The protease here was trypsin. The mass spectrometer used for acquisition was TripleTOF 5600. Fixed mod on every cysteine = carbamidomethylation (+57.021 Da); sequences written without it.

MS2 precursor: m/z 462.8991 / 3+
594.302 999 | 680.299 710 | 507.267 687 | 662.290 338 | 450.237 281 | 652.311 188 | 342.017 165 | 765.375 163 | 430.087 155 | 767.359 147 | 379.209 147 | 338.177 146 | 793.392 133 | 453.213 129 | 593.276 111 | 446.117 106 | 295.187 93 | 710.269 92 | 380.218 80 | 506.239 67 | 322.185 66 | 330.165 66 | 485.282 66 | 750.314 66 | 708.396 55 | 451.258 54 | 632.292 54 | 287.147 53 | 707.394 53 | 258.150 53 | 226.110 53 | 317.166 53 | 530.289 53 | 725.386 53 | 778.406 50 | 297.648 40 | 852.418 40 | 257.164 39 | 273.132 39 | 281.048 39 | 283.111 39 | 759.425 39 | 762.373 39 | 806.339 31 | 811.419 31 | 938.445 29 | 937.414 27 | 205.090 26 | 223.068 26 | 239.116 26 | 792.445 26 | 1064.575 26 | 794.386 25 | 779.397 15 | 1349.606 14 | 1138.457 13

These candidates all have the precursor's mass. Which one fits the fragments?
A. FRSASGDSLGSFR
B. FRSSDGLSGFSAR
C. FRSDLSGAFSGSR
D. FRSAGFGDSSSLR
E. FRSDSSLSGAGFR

Chosen: E (FRSDSSLSGAGFR). Totals of matched b and y ions: 1 for A, 1 for B, 1 for C, 0 for D and 11 for E.

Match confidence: 99%
Assignments: 287.147 b(2)-NH3 | 297.648 y(6) 2+ | 322.185 y(2) | 379.209 y(3) | 450.237 y(4) | 506.239 b(4) | 507.267 y(5) | 593.276 b(5) | 594.302 y(6) | 662.290 b(6)-H2O | 680.299 b(6) | 707.394 y(7) | 793.392 b(7)